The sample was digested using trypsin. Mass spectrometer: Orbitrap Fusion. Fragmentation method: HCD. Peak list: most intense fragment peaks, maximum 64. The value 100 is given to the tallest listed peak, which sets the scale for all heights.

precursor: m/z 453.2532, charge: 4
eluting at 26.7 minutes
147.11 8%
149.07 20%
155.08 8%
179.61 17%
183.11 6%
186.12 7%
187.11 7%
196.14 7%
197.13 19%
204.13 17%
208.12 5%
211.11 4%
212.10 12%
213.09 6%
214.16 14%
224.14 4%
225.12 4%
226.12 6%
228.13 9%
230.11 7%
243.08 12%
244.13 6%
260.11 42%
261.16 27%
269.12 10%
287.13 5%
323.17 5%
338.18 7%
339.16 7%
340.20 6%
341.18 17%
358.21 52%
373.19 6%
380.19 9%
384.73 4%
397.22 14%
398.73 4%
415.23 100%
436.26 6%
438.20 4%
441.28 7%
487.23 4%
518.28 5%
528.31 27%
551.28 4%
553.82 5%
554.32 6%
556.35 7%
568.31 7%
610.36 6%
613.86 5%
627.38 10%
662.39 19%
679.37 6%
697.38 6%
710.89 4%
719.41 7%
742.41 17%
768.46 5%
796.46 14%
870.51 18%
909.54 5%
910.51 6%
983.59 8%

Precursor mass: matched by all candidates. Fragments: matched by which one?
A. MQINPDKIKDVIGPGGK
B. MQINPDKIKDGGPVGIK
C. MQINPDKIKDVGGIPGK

Answer: A
The number of matched b and y ions is 19 for A, 12 for B and 14 for C.

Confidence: very strong, 99%
Peak annotations: 147.11 [y1] | 155.08 [int. GP] | 179.61 [y4²⁺] | 186.12 [y2-H2O] | 187.11 [y2-NH3] | 204.13 [y2] | 208.12 [y5²⁺] | 212.10 [int. NP] | 213.09 [int. PD] | 228.13 [int. IN] | 243.08 [b2-NH3] | 244.13 [y3-NH3] | 260.11 [b2] | 261.16 [y3] | 269.12 [int. GPGG] | 340.20 [y4-H2O] | 341.18 [y4-NH3] | 358.21 [y4] | 373.19 [b3] | 415.23 [y5] | 487.23 [b4] | 528.31 [y6] | 556.35 [y11²⁺] | 610.36 [y7-NH3] | 613.86 [y12²⁺] | 627.38 [y7] | 662.39 [y13²⁺] | 710.89 [y14-NH3²⁺] | 719.41 [y14²⁺] | 742.41 [y8] | 870.51 [y9] | 983.59 [y10]